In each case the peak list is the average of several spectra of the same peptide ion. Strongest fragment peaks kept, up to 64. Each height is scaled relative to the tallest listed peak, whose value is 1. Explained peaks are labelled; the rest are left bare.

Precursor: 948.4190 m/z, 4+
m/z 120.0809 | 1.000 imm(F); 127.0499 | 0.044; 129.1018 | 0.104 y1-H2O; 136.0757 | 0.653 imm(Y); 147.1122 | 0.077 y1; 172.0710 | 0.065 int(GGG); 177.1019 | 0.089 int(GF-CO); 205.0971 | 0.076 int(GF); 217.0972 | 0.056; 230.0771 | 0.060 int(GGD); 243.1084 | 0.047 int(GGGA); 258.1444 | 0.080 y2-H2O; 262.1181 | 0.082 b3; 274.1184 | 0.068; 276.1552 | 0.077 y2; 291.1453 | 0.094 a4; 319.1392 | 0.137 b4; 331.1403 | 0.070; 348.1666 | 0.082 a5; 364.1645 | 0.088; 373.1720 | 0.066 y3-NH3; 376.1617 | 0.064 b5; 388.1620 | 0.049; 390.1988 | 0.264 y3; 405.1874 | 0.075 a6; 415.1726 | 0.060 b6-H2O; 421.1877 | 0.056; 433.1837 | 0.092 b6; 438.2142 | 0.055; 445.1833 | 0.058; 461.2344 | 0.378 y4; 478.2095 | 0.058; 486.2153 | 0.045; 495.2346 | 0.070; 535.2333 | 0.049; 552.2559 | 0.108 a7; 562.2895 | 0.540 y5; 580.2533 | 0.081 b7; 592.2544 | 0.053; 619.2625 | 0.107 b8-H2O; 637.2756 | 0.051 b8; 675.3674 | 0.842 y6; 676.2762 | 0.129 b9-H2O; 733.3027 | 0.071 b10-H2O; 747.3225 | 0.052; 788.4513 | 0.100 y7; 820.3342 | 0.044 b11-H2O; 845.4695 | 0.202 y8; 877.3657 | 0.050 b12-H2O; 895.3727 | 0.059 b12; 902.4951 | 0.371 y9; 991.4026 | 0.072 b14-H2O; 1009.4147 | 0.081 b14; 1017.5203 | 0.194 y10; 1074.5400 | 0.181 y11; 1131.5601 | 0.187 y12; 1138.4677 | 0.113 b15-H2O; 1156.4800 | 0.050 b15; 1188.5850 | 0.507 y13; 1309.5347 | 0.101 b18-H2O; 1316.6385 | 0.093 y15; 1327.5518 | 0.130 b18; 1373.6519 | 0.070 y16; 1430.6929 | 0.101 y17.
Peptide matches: {"GGFGGGFGGGSGGGFGGGYGSGFGGFGGFGGGAGGGDGGILTANEK": "near certain, 99%"}
Mods: none; Chemical formula: C166H228N48O56; Protein match: Keratin, type I cytoskeletal 9 (KRT9, P35527)

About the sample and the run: Taxon: Homo sapiens. How were the ions fragmented? By HCD.